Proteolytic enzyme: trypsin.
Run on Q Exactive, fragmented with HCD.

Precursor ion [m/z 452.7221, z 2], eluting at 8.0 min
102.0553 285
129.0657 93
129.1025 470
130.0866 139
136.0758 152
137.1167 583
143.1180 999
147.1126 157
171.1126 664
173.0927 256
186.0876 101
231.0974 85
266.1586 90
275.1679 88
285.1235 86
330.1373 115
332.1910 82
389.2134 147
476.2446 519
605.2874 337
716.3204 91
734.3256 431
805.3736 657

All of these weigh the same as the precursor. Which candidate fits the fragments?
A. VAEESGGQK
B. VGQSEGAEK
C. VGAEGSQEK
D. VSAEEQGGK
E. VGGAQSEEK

A - VAEESGGQK.

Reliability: confident, 99%
Interpreted peaks: {"147.1126": "y1+", "275.1679": "y2+", "332.1910": "y3+", "389.2134": "y4+", "476.2446": "y5+", "605.2874": "y6+", "734.3256": "y7+", "805.3736": "y8+", "171.1126": "b2+", "129.1025": "y1-H2O+", "130.0866": "y1-NH3+", "716.3204": "y7-H2O+", "143.1180": "a2+", "186.0876": "int. GQ", "330.1373": "int. SGGQ", "102.0553": "immonium E"}